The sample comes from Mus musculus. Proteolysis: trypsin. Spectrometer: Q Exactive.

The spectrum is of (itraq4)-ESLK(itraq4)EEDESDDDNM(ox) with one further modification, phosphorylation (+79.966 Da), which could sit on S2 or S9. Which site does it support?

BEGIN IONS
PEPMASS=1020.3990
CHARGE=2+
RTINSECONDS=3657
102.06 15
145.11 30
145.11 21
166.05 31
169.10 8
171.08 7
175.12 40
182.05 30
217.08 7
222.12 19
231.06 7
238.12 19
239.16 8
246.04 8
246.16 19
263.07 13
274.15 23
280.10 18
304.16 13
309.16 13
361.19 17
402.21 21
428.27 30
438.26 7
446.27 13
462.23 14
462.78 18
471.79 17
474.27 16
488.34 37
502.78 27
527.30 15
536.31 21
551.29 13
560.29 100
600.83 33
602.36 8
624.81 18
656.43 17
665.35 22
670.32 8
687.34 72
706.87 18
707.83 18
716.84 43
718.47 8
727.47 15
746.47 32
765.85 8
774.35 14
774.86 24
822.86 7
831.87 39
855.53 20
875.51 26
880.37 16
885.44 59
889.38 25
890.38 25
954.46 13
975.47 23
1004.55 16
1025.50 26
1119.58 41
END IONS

There is a fit between b7++ at 560.29, b4 at 746.47 and b7 at 1119.58 and S9, and none between b7++ at 560.29, b4 at 746.47 and b7 at 1119.58 and S2. Site assignment: S9 ((itraq4)-ESLK(itraq4)EEDES(ph)DDDNM(ox)).

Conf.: confident, 99%
Labelled peaks: 560.29 = b7++ | 716.84 = b10-H3PO4++ | 1119.58 = b7 | 831.87 = b12-H3PO4++ | 746.47 = b4 | 166.05 = y1 | 145.11 = cleaved tag | 875.51 = b5 | 774.86 = b11-H3PO4++ 13C | 274.15 = b1 | 246.16 = a1 | 280.10 = y2 | 624.81 = b8++ | 361.19 = b2 | 474.27 = b3 | 1004.55 = b6 | 102.06 = Imm-E | 774.35 = b11-H3PO4++ | 551.29 = b7-H2O++ | 263.07 = y2-NH3 | 446.27 = a3 | 718.47 = a4 | 602.36 = int. SLK(itraq4)E